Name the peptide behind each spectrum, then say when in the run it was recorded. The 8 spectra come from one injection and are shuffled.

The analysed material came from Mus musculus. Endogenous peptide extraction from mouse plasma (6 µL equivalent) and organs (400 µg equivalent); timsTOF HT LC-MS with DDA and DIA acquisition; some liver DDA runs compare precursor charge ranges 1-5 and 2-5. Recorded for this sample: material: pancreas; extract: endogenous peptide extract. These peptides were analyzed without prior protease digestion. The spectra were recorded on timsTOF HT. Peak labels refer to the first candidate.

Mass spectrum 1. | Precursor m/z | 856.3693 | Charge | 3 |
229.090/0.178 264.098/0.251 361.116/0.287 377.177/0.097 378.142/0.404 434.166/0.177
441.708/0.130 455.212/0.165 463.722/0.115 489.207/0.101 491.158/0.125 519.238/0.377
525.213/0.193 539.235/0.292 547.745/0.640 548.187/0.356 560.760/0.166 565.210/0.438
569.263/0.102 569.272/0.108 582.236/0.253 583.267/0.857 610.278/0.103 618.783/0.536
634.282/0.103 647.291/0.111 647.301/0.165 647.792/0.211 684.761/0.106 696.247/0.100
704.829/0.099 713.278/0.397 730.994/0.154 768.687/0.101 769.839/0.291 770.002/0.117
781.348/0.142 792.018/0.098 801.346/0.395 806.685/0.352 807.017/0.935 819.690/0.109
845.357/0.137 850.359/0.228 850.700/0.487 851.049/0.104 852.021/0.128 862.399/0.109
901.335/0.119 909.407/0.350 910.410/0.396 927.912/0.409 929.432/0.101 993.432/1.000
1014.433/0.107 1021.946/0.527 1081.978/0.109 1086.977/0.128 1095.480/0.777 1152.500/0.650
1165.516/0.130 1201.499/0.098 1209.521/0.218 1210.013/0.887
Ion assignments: 264.098: y2; 361.116: y3-NH3; 378.142: y3; 455.212: b7²⁺; 519.238: b8²⁺; 525.213: y4; 539.235: b9-NH3²⁺; 547.745: b9²⁺; 565.210: y5-NH3; 582.236: y5; 583.267: b10²⁺; 610.278: b11-NH3²⁺; 618.783: b11²⁺; 634.282: b5; 647.291: b12²⁺; 696.247: y6-NH3; 713.278: y6; 769.839: b14²⁺; 781.348: b6; 850.359: precursor-H2O³⁺; 850.700: precursor-NH3³⁺; 862.399: b16²⁺; 901.335: y8; 909.407: b7; 910.410: b7 iso1; 927.912: b17²⁺; 993.432: b18²⁺; 1021.946: b19²⁺; 1086.977: b20-NH3²⁺; 1095.480: b20²⁺; 1152.500: b21²⁺; 1165.516: b10; 1209.521: b22²⁺
Leading candidate: SMMRQFQQGAAGNMKGMMGFNNM
Posterior probability: 99%
RT: 33.0 min

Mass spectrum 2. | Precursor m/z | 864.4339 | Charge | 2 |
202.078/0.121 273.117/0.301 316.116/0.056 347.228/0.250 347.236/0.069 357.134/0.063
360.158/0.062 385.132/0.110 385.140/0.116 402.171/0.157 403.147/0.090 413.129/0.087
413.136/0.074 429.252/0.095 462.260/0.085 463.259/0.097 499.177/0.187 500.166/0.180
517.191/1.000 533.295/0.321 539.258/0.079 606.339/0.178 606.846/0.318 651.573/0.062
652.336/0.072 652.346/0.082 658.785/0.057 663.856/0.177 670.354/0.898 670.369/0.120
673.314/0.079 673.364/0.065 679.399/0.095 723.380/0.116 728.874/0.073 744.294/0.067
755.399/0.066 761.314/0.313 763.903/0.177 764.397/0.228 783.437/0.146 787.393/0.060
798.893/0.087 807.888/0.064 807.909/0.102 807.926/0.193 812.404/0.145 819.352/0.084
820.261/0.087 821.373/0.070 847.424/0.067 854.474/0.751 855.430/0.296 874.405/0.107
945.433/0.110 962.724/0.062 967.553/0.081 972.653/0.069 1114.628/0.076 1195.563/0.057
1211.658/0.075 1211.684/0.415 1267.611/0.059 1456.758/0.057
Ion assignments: 202.078: b2; 273.117: b3; 316.116: int AED; 347.228: y3; 360.158: int DPF; 385.132: b4-NH3; 403.147: int SAED; 429.252: int PFIA; 462.260: y4; 499.177: b5-H2O; 500.166: b5-NH3; 517.191: b5; 533.295: y5; 606.339: y11²⁺; 652.346: y6-H2O; 663.856: y12²⁺; 670.354: y6; 679.399: int PFIAIH; 744.294: b7-NH3; 761.314: b7; 763.903: y14²⁺; 783.437: y7; 798.893: b15²⁺; 854.474: y8; 855.430: precursor-H2O²⁺; 874.405: b8; 945.433: b9; 967.553: y9; 1114.628: y10; 1195.563: b11; 1211.684: y11
Leading candidate: NSAEDPFIAIHADSKL
Posterior probability: 99%
RT: 31.2 min

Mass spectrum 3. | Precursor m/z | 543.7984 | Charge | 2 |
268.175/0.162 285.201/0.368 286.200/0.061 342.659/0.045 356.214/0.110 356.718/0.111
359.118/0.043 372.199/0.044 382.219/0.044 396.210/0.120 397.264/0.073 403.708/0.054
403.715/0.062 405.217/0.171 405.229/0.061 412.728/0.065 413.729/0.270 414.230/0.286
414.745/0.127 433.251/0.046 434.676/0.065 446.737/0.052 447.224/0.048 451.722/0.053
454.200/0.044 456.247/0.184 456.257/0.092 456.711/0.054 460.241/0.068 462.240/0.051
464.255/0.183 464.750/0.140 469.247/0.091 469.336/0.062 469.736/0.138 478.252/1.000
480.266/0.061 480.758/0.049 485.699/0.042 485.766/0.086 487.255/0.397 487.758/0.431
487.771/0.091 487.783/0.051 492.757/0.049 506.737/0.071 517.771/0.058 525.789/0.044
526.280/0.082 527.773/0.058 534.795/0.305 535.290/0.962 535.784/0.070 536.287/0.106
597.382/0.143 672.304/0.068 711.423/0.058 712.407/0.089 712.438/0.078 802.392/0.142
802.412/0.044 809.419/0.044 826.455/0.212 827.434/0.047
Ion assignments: 268.175: b2-NH3; 285.201: b2; 356.214: b6²⁺; 359.118: int NDE; 405.217: b7-NH3²⁺; 413.729: b7²⁺; 414.230: b7²⁺ iso1; 469.247: b8-H2O²⁺; 469.736: b8-NH3²⁺; 478.252: b8²⁺; 534.795: precursor-H2O²⁺; 535.290: precursor-NH3²⁺; 597.382: b5; 711.423: b6; 802.392: y7; 809.419: b7-NH3; 826.455: b7
Leading candidate: KRPSKNDEL
Posterior probability: 99%
RT: 4.1 min

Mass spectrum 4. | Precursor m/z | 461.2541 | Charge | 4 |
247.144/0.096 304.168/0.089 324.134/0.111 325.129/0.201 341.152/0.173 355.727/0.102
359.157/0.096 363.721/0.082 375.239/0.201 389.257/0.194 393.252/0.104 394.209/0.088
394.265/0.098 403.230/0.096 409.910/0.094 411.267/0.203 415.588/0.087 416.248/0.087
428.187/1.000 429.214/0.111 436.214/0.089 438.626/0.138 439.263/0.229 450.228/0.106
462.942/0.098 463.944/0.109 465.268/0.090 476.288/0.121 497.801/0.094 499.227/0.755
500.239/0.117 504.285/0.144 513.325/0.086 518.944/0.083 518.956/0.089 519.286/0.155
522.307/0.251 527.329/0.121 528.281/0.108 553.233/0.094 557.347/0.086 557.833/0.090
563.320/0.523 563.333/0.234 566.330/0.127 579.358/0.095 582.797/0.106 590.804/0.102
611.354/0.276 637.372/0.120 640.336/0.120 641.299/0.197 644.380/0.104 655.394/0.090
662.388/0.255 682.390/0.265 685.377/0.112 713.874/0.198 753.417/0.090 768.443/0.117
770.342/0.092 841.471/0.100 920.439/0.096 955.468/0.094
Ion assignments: 247.144: int FV; 324.134: y3-NH3; 341.152: y3; 375.239: int KFV; 389.257: int LKF; 394.209: y12³⁺; 416.248: b4; 428.187: y4; 476.288: int SLKF; 499.227: y5; 518.956: y15³⁺; 519.286: y15³⁺ iso1; 553.233: y6-NH3; 563.320: b5; 590.804: y12²⁺; 611.354: int PKGKEA; 640.336: y13²⁺; 641.299: y7; 644.380: b6-H2O; 662.388: b6; 713.874: y14²⁺; 770.342: y8; 955.468: y10
Leading candidate: SSLKFVPKGKEAAASQGH
Posterior probability: 99%
RT: 8.7 min

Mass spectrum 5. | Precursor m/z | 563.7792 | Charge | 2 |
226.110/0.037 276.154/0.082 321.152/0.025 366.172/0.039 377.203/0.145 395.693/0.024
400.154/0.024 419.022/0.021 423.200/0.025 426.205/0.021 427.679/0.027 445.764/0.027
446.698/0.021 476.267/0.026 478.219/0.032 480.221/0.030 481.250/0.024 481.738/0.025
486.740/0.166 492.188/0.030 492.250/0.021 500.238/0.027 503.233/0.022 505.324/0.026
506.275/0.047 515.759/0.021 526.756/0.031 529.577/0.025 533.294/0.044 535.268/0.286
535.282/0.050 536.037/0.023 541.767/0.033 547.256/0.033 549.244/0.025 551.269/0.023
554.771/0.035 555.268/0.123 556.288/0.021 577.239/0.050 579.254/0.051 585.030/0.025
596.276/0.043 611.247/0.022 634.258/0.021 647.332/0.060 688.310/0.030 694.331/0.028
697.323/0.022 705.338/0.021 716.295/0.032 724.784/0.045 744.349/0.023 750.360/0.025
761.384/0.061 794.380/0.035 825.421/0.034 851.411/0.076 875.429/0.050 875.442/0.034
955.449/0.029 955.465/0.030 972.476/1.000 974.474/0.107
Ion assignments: 276.154: y2; 366.172: b4; 377.203: y3; 423.200: int PPNN; 476.267: y4; 478.219: y9-NH3²⁺; 480.221: b5; 481.250: b10-H2O²⁺; 481.738: b10-NH3²⁺; 486.740: y9²⁺; 526.756: y10-NH3²⁺; 533.294: y5; 535.268: y10²⁺; 554.771: precursor-H2O²⁺; 555.268: precursor-NH3²⁺; 577.239: b6-NH3; 596.276: int PNNNGV; 634.258: b7-NH3; 647.332: y6; 744.349: y7-NH3; 750.360: b8; 761.384: y7; 851.411: b9; 875.429: y8; 955.449: y9-NH3; 972.476: y9
Leading candidate: GPPNNNGVTKE
Posterior probability: 99%
RT: 5.8 min

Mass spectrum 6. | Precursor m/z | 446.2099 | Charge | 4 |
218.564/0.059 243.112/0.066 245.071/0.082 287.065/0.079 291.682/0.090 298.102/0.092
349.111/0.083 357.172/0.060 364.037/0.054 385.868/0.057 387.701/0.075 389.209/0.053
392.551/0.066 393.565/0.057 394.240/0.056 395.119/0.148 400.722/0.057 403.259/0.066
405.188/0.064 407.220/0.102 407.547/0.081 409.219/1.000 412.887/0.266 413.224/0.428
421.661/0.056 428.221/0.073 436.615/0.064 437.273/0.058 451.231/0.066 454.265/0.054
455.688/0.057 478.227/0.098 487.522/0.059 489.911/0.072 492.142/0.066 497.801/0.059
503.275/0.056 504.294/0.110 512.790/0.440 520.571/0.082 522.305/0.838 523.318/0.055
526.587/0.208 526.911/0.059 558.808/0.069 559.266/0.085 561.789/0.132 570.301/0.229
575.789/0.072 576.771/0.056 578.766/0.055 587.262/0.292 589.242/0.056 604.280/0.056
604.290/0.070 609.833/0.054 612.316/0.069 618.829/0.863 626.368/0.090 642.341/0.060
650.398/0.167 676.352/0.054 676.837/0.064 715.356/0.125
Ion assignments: 298.102: b3-H2O; 409.219: y3; 412.887: y10³⁺; 451.231: y11³⁺; 503.275: int RSMK; 504.294: y4-H2O; 512.790: y8²⁺; 522.305: y4; 561.789: y9-NH3²⁺; 570.301: y9²⁺; 587.262: int PDRSM; 618.829: y10²⁺; 650.398: y5; 715.356: int PDRSMK
Leading candidate: EGEDDPDRSMKLSFR
Posterior probability: 99%
RT: 18.2 min

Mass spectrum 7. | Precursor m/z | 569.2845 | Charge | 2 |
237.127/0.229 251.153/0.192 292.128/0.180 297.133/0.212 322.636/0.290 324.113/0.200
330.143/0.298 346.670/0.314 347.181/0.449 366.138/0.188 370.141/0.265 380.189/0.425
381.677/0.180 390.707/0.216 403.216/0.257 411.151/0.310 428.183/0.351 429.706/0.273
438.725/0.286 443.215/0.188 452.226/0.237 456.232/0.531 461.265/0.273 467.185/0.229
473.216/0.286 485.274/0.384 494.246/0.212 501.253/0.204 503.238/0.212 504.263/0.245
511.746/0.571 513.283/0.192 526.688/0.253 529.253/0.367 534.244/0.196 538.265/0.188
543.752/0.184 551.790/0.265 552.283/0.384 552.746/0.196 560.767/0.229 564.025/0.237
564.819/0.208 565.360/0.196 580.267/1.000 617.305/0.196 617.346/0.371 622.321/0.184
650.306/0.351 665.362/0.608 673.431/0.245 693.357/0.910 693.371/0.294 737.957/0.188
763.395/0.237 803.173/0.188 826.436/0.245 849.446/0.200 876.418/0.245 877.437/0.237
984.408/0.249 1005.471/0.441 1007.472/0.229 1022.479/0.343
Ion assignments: 251.153: b2; 347.181: b6²⁺; 380.189: b3; 428.183: y4-NH3; 443.215: int EAEI; 467.185: int HEAE; 503.238: b9-NH3²⁺; 511.746: b9²⁺; 560.767: precursor-NH3²⁺; 580.267: b5; 665.362: a6; 693.357: b6; 876.418: b8-H2O; 1005.471: b9-NH3; 1022.479: b9
Leading candidate: IHEAEISNQP
Posterior probability: 85%
RT: 10.1 min

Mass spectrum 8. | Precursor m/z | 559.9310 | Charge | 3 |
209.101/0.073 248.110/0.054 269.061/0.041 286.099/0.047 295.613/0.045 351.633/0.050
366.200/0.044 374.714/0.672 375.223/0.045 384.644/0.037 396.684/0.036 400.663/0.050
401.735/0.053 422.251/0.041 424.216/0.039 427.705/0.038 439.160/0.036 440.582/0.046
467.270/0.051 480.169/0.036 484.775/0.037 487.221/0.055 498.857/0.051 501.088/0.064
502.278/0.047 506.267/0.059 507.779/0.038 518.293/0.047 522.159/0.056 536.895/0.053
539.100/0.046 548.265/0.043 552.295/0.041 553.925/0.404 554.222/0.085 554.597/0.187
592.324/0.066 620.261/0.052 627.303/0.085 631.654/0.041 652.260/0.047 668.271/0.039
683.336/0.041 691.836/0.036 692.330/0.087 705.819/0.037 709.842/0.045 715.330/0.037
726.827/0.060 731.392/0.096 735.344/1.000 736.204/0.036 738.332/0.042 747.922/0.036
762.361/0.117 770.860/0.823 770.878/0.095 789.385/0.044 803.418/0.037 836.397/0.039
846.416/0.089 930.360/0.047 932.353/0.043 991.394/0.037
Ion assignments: 209.101: b2; 366.200: y6-NH3²⁺; 374.714: y6²⁺; 553.925: precursor-H2O³⁺; 554.222: b5; 620.261: b11-H2O²⁺; 627.303: y10²⁺; 668.271: b6; 691.836: y11²⁺; 726.827: y12-NH3²⁺; 731.392: y6-NH3; 735.344: y12²⁺; 770.860: y13²⁺; 846.416: y7-NH3; 930.360: b8
Leading candidate: HASEENFDGNRVFR
Posterior probability: 99%
RT: 12.8 min